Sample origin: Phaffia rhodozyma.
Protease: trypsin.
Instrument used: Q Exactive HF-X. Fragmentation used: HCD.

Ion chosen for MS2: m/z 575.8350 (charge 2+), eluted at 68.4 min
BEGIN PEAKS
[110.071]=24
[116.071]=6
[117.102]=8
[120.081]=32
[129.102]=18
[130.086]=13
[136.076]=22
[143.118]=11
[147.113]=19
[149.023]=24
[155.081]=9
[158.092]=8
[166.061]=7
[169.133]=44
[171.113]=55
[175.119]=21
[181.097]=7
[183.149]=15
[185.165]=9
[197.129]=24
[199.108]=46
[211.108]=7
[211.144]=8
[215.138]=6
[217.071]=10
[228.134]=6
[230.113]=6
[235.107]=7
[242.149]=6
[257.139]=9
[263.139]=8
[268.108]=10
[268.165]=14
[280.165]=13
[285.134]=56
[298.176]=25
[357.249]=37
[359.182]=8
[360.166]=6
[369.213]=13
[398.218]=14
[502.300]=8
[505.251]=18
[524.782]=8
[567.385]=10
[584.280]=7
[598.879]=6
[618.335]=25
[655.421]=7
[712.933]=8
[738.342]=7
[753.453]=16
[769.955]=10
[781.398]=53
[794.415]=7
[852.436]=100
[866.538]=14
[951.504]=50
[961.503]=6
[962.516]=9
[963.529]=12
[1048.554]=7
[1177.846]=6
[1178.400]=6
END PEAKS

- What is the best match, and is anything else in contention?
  {"FHIGEPIPIK": "99%"}

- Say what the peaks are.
  285.134 [b2]; 357.249 [y3]; 120.081 [imm F]; 110.071 [imm H]; 147.113 [y1]; 129.102 [y1-H2O]; 753.453 [y7]; 866.538 [y8]; 398.218 [b3]; 130.086 [y1-NH3]; 567.385 [y5]; 257.139 [a2]; 502.300 [y9^2]; 584.280 [b5]; 794.415 [b7]

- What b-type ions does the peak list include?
  b2, b3, b5 and b7.

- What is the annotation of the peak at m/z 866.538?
  m/z 866.538, ion y8, the last 8 residues (IGEPIPIK), charge 1+.

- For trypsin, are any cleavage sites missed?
  No, none.

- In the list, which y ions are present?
  y1, y3, y5, y7, y8 and y9.